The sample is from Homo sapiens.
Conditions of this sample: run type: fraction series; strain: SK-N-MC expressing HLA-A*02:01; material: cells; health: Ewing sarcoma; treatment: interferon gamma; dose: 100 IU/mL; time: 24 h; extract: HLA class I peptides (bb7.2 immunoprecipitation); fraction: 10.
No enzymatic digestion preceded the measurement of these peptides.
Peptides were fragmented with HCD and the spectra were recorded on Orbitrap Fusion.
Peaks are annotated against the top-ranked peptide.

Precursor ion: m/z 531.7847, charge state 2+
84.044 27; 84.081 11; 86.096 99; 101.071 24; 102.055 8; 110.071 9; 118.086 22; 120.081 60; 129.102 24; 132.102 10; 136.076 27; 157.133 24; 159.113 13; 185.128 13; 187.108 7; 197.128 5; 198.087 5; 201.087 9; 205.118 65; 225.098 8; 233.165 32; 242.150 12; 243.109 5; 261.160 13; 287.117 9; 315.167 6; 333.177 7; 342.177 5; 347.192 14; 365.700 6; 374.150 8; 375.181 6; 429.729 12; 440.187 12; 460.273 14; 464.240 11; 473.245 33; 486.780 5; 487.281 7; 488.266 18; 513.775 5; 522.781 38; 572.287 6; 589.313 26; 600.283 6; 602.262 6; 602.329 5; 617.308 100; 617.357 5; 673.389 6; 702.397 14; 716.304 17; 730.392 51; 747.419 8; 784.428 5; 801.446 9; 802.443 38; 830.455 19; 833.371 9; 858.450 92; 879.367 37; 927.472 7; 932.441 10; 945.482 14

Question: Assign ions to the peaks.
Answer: 118.086 -> y1 | 205.118 -> y2 | 333.177 -> y3 | 375.181 -> b3 | 488.266 -> b4 | 617.308 -> b5 | 730.392 -> b6 | 365.700 -> b6++ | 858.450 -> b7 | 429.729 -> b7++ | 945.482 -> b8 | 473.245 -> b8++ | 187.108 -> y2-H2O | 315.167 -> y3-H2O | 600.283 -> b5-NH3 | 927.472 -> b8-H2O | 464.240 -> b8-H2O++ | 460.273 -> a4 | 589.313 -> a5 | 702.397 -> a6 | 830.455 -> a7 | 522.781 -> precursor-H2O++ | 242.150 -> int LQ | 84.044 -> Imm-E-H2O | 86.096 -> Imm-L/I | 101.071 -> Imm-Q | 102.055 -> Imm-E

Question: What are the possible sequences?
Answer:
1) RMSIELQSV	0.99
Likely co-fragmented peptide: ALYNDISHM, 2+, precursor 532.25. Ions: 185.128 -> b2 | 287.117 -> y2 | 374.150 -> y3 | 602.262 -> y5 | 716.304 -> y6 | 879.367 -> y7